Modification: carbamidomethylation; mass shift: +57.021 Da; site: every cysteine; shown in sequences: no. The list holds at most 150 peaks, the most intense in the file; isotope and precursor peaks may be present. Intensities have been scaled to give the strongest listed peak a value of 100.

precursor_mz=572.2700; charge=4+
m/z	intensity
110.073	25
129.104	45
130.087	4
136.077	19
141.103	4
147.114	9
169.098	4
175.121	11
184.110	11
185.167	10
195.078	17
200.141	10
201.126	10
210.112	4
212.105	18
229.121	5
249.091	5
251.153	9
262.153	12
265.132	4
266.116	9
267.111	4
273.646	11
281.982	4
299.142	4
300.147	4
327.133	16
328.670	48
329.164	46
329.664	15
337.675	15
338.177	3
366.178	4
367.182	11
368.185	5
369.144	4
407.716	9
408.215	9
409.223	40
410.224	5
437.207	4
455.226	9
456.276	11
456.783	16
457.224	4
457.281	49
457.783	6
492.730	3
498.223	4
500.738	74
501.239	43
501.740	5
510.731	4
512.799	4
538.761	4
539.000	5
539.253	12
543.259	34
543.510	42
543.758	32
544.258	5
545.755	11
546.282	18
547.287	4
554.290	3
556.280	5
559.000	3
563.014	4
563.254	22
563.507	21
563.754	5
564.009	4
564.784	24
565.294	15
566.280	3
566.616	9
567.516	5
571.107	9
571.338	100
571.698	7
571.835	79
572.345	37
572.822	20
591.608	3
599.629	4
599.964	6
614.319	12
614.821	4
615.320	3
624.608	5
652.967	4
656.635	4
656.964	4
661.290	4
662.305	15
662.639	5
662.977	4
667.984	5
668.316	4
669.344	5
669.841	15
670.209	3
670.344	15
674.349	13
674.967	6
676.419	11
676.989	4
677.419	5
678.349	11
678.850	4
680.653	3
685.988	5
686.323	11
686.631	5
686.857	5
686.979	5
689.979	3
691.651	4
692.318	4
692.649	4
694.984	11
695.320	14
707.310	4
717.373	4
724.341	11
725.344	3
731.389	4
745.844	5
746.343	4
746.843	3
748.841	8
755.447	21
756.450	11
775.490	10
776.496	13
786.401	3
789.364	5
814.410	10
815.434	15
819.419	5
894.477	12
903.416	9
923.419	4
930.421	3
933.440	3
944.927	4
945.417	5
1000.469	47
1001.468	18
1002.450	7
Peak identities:
175.121	y1 +R
262.153	y2 +S
409.223	y3 +F
546.282	y4 +H
273.646	y4++
674.349	y5 +Q
337.675	y5++
789.364	y6 +D
903.416	y7 +N
1000.469	y8 +P
500.738	y8++
564.784	y9++ +K
614.319	y10++ +V
678.349	y11++ +Q
169.098	b2 +PA
265.132	y4-NH3++
328.670	y5-H2O++
329.164	y5-NH3++
556.280	y9-NH3++
669.344	y11-H2O++
669.841	y11-NH3++
930.421	b17-H2O++
141.103	a2
327.133	internal PND
455.226	internal KPND
110.073	imm H
329.664	y5-NH3++ M+1
338.177	y5++ M+1
410.224	y3 M+1
501.239	y8++ M+1
501.740	y8++ M+2
547.287	y4 M+1
614.821	y10++ M+1
615.320	y10++ M+2
670.344	y11-NH3++ M+1
678.850	y11++ M+1
1001.468	y8 M+1
Ranking:
1) PACSGANICQVKPNDQHFSR | 98%
Mods: only the fixed ones
Theoretical neutral mass: 2285.0430 Da
Share of listed intensity explained: 34%
Protein's organism: Homo sapiens
Precursor neutral mass: 2285.051 Da

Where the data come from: Origin (species): Homo sapiens. The data were collected using HCD fragmentation.